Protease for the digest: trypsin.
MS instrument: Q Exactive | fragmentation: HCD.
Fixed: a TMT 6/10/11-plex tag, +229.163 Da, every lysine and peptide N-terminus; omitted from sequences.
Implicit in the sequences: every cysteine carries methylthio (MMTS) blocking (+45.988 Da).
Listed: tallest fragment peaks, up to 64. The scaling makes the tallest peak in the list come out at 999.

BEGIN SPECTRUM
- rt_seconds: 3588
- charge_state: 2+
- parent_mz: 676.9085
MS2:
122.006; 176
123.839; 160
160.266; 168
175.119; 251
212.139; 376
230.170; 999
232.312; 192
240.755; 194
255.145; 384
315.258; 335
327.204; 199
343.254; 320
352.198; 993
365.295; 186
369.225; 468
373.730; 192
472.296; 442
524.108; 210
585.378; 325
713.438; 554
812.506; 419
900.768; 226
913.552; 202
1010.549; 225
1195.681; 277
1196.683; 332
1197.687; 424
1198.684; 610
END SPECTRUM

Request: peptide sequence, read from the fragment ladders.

Precursor (2+) at m/z 676.9085: neutral mass 1351.802 Da.

b series, N-terminal end first, starting from the mass of a proton (1.007):
b1 343.254: +342.247 = L/I with the terminal +229.16
b2 472.296: +129.042 = E
b3 585.378: +113.082 = L/I
b4 713.438: +128.060 = Q
b5 812.506: +99.068 = V
b6 913.552: +101.046 = T
Step from the last b ion to MH+ less water: 421.25 = residues left unassigned

So far the sequence reads LELQVT[gap 421.25], with masses in place of the unread parts. Leu and Ile weigh the same, so both are written L.

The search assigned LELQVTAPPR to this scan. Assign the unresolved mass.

421.25 Da is APPR, whose residues add up to 421.244.
Calculated mass 1351.803 Da; observed 1351.802 Da.

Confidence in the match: confident, 99%
Peak annotations:
- 230.170: cleaved tag
- 352.198: y3-NH3
- 713.438: b4
- 369.225: y3
- 472.296: b2
- 812.506: b5
- 255.145: y2-NH3
- 315.258: a1
- 585.378: b3
- 343.254: b1
- 175.119: y1
- 913.552: b6